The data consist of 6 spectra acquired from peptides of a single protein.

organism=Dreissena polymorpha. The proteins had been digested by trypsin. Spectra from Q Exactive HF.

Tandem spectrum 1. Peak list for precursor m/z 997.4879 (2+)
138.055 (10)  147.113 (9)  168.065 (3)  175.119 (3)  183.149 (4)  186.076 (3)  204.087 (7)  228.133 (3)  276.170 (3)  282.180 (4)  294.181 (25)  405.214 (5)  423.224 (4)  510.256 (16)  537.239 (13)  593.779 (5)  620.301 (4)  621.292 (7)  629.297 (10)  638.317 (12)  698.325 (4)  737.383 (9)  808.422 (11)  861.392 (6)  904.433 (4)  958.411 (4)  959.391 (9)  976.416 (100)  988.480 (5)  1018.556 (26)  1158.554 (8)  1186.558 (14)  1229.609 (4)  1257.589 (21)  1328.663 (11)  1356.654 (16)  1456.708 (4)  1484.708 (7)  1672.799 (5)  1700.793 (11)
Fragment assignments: [(147.113, "y1 +K"), (294.181, "y2 +F"), (423.224, "y3 +E"), (510.256, "y4 +S"), (638.317, "y5 +Q"), (737.383, "y6 +V"), (808.422, "y7 +A"), (1018.556, "y9 +PI"), (698.325, "b6"), (861.392, "b7 +Y"), (976.416, "b8 +D"), (537.239, "b9(2+) +P"), (1186.558, "b10 +I"), (593.779, "b10(2+)"), (1257.589, "b11 +A"), (629.297, "b11(2+)"), (1356.654, "b12 +V"), (1484.708, "b13 +Q"), (1700.793, "b15 +SE"), (276.170, "y2-H2O"), (405.214, "y3-H2O"), (620.301, "y5-H2O"), (621.292, "y5-NH3"), (958.411, "b8-H2O"), (959.391, "b8-NH3"), (1158.554, "a10"), (1328.663, "a12"), (1672.799, "a15"), (988.480, "prec-H2O(2+)"), (228.133, "internal VQ"), (282.180, "internal PIA")]
Best hit: RYSSGFYDPIAVQSEFK
Match confidence: 0.99

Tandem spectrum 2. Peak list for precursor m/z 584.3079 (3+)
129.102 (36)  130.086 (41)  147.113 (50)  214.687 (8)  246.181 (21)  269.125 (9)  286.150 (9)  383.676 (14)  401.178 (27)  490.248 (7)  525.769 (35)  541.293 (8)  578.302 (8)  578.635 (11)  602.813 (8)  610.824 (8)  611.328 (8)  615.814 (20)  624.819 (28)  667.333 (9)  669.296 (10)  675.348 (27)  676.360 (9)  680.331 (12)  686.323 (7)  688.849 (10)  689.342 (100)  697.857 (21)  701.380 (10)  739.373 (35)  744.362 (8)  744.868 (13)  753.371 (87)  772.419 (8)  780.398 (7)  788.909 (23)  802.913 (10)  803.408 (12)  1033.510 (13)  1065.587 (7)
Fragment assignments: [(147.113, "y1 +K"), (246.181, "y2 +V"), (701.380, "y6"), (772.419, "y7 +A"), (1065.587, "y10 +PPV"), (541.293, "y14(3+)"), (286.150, "b2 +ER"), (401.178, "b3 +D"), (686.323, "b5 +ER"), (490.248, "b8(2+) +PPV"), (525.769, "b9(2+) +A"), (624.819, "b11(2+) +PT"), (689.342, "b12(2+) +E"), (753.371, "b13(2+) +Q"), (802.913, "b14(2+) +V"), (129.102, "y1-H2O"), (130.086, "y1-NH3"), (269.125, "b2-NH3"), (669.296, "b5-NH3"), (383.676, "b6-NH3(2+)"), (1033.510, "b9-NH3"), (615.814, "b11-H2O(2+)"), (680.331, "b12-H2O(2+)"), (744.362, "b13-H2O(2+)"), (578.302, "prec-H2O(3+)"), (578.635, "prec-NH3(3+)"), (744.868, "b13-H2O(2+) M+1"), (803.408, "b14(2+) M+1")]
Best hit: ERDERPPVAPTEQVK
Match confidence: 0.99

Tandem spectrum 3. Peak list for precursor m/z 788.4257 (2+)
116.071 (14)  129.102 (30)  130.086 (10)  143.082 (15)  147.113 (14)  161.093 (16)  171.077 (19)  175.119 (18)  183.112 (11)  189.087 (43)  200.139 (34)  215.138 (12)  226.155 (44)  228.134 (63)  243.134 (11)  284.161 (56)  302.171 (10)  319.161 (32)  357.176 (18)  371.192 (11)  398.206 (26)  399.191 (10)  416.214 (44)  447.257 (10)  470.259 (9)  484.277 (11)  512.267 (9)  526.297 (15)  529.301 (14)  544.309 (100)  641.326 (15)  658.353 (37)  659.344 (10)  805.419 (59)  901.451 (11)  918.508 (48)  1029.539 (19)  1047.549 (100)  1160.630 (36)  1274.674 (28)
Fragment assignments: [(147.113, "y1 +K"), (319.161, "y3 +GD"), (447.257, "y4 +K"), (544.309, "y5 +P"), (805.419, "y7 +FN"), (1047.549, "y9 +EI"), (1160.630, "y10 +I"), (1274.674, "y11 +N"), (189.087, "b2 +ST"), (302.171, "b3 +L"), (416.214, "b4 +N"), (529.301, "b5 +I"), (129.102, "y1-H2O"), (130.086, "y1-NH3"), (526.297, "y5-H2O"), (1029.539, "y9-H2O"), (171.077, "b2-H2O"), (284.161, "b3-H2O"), (398.206, "b4-H2O"), (399.191, "b4-NH3"), (512.267, "b5-NH3"), (161.093, "a2"), (200.139, "internal LN-CO"), (215.138, "internal TL"), (226.155, "internal PK"), (228.134, "internal LN"), (243.134, "internal IE"), (357.176, "internal NIE"), (470.259, "internal LNIE")]
Best hit: STLNIEIFNPKGDK
Match confidence: 0.99

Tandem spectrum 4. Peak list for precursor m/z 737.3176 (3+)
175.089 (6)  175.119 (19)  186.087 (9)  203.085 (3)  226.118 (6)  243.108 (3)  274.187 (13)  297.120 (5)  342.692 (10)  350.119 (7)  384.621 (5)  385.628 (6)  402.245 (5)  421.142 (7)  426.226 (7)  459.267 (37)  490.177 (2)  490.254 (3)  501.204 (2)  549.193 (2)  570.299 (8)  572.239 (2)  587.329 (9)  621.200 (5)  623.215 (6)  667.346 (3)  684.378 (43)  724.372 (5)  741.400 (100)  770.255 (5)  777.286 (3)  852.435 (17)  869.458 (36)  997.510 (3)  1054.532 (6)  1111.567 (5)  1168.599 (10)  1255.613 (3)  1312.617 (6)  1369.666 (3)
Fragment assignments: [(175.119, "y1 +R"), (274.187, "y2 +V"), (402.245, "y3 +Q"), (459.267, "y4 +G"), (587.329, "y5 +Q"), (684.378, "y6 +P"), (342.692, "y6(2+)"), (741.400, "y7 +G"), (869.458, "y8 +Q"), (997.510, "y9 +Q"), (1054.532, "y10 +G"), (1111.567, "y11 +G"), (1255.613, "y13 +SG"), (1369.666, "y15 +GG"), (203.085, "b2 +MA"), (350.119, "b3 +M(ox)"), (623.215, "b6 +SAD"), (770.255, "b7 +M(ox)"), (570.299, "y5-NH3"), (667.346, "y6-NH3"), (724.372, "y7-NH3"), (852.435, "y8-NH3"), (490.177, "b5-H2O"), (777.286, "b8-CH4SO"), (175.089, "a2"), (186.087, "internal GQ"), (226.118, "internal PQ"), (243.108, "internal GGQ")]
Best hit: MAM(ox)SADM(ox)AGGSGGGQQGPQGQVR
Match confidence: 0.95

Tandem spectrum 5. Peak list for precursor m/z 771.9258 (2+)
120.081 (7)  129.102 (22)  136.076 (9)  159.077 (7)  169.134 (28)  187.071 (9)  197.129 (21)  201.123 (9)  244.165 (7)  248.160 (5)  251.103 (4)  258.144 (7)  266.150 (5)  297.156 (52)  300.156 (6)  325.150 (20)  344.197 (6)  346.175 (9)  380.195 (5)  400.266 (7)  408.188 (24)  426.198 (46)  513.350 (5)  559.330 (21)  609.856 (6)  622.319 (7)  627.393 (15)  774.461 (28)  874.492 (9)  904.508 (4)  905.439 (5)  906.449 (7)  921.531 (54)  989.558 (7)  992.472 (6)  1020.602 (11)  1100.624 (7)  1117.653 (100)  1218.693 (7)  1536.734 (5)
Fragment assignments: [(244.165, "y2 +PK"), (400.266, "y3 +R"), (513.350, "y4 +I"), (627.393, "y5 +N"), (774.461, "y6 +F"), (921.531, "y7 +F"), (1020.602, "y8 +V"), (1117.653, "y9 +P"), (559.330, "y9(2+)"), (1218.693, "y10 +T"), (609.856, "y10(2+)"), (325.150, "b4"), (426.198, "b5 +T"), (622.319, "b7 +PV"), (129.102, "y1-H2O"), (904.508, "y7-NH3"), (1100.624, "y9-NH3"), (408.188, "b5-H2O"), (297.156, "a4"), (169.134, "internal PV-CO"), (197.129, "internal PV"), (201.123, "internal VT"), (258.144, "internal GVT"), (344.197, "internal PVF"), (120.081, "imm. F")]
Best hit: (pyro)-QGGVTPVFFNIRPK
Match confidence: 0.99

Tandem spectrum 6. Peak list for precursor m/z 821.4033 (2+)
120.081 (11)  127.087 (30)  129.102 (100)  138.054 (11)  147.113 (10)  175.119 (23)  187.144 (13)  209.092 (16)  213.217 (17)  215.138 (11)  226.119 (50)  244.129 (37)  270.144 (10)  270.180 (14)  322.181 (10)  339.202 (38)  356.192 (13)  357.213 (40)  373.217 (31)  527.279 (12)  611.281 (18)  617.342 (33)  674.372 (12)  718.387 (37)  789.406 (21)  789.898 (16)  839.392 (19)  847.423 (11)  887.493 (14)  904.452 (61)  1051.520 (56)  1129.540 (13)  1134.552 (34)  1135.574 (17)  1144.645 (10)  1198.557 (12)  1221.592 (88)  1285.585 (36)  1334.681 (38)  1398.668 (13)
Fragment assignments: [(175.119, "y1 +R"), (373.217, "y3 +PT"), (617.342, "y5 +PF"), (718.387, "y6 +T"), (847.423, "y7 +E"), (904.452, "y8 +G"), (1051.520, "y9 +F"), (1198.557, "y10 +M(ox)"), (1285.585, "y11 +S"), (1398.668, "y12 +L"), (244.129, "b2 +DK"), (357.213, "b3 +L"), (356.192, "y3-NH3"), (1134.552, "y10-CH4SO"), (1221.592, "y11-CH4SO"), (1334.681, "y12-CH4SO"), (226.119, "b2-H2O"), (339.202, "b3-H2O"), (527.279, "b5-CH4SO"), (789.406, "prec-CH4SO(2+)"), (120.081, "imm. F")]
Best hit: DKLSM(ox)FGETPFPTR
Match confidence: 0.99

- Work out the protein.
  Uncharacterized protein (DPMN_108715, A0A9D4K9F4).

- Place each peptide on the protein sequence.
  STLNIEIFNPKGDK (197-210), RYSSGFYDPIAVQSEFK (310-326), ERDERPPVAPTEQVK (407-421), DKLSMFGETPFPTR (658-671), MAMSADMAGGSGGGQQGPQGQVR (729-751), QGGVTPVFFNIRPK (881-894).

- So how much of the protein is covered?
  Together they cover 97 out of 1146 residues (8%).